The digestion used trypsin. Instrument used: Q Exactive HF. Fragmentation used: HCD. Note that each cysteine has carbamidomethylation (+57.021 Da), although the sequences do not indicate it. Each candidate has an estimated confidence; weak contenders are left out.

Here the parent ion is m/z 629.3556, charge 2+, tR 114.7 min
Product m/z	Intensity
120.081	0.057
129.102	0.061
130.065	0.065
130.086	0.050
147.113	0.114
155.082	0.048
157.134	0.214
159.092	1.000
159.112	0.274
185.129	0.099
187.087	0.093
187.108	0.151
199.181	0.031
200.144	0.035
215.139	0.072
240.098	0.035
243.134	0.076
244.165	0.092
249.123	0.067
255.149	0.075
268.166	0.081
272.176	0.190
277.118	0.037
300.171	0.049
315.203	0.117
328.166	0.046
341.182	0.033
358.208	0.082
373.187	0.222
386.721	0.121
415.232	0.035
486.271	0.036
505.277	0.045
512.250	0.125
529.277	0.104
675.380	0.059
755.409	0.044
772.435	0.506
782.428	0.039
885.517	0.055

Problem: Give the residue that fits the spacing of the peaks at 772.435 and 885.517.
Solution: Difference 113.082, in line with leucine or isoleucine (L/I) (residue mass 113.084).

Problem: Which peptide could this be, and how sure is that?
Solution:
1. SVWLPGLFNPK - very strong

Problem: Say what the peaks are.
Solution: 147.113 is y1, 244.165 is y2, 358.208 is y3, 505.277 is y4, 675.380 is y6, 772.435 is y7, 386.721 is y7++, 885.517 is y8, 187.108 is b2, 373.187 is b3, 486.271 is b4, 129.102 is y1-H2O, 130.086 is y1-NH3, 341.182 is y3-NH3, 755.409 is y7-NH3, 159.112 is a2, 155.082 is int PG, 268.166 is int LPG, 272.176 is int WL-CO, 300.171 is int WL, 415.232 is int PGLF, 529.277 is int PGLFN, 120.081 is F immonium, 159.092 is W immonium

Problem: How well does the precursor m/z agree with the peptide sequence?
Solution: Taking 629.3531 as the calculated m/z, the error equals +3.9 ppm.